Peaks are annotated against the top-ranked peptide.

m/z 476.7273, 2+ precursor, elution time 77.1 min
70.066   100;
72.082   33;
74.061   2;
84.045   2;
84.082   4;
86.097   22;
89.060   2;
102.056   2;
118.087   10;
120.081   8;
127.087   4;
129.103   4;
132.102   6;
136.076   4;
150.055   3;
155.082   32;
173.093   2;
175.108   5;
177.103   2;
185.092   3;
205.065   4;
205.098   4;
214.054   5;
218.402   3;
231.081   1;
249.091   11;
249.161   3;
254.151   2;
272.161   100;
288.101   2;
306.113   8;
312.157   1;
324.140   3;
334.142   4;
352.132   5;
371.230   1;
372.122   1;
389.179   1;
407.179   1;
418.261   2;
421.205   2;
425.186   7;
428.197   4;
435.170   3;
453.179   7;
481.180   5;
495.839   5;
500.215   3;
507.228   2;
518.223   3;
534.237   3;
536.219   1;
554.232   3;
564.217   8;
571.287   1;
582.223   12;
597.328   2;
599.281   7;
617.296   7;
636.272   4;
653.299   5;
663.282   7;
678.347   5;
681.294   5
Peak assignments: imm(P) (70.07), imm(V) (72.08), a1 (74.06), imm(E-H2O) (84.05), imm(E) (102.06), y1 (118.09), imm(F) (120.08), PG-CO internal (127.09), PG internal (155.08), y2 (175.11), GF-CO internal (177.10), b2-CH4SO (185.09), M(ox)G internal (205.07), GF internal (205.10), b2-H2O (231.08), b2 (249.09), y3-H2O (254.15), y3 (272.16), b3-H2O (288.10), b3 (306.11), GFE internal (334.14), M(ox)GF internal (352.13), y4 (371.23), a4 (425.19), b4-H2O (435.17), b4 (453.18), M(ox)GFE internal (481.18), b5-CH4SO (518.22), a5 (554.23), b5-H2O (564.22), b5 (582.22), b6-CH4SO (617.30), a6 (653.30), b6-H2O (663.28), b6 (681.29)
Candidate: TM(ox)GFEVPGV (99%)
PTMs: oxidation on M2
Calculated mass: 951.4372 Da
Bond coverage: 7 of 8
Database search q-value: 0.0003
Source protein: HBS1-like protein (HBS1L, Q9Y450)
Protein positions: 173-181
Organism: Homo sapiens
Measured neutral mass: 951.440 Da
Order taken from the database: T1-M2

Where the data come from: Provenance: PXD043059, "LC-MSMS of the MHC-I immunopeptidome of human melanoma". organism=Homo sapiens. Digestion protocol: none (no protease). What were the spectra measured on? orbitrap.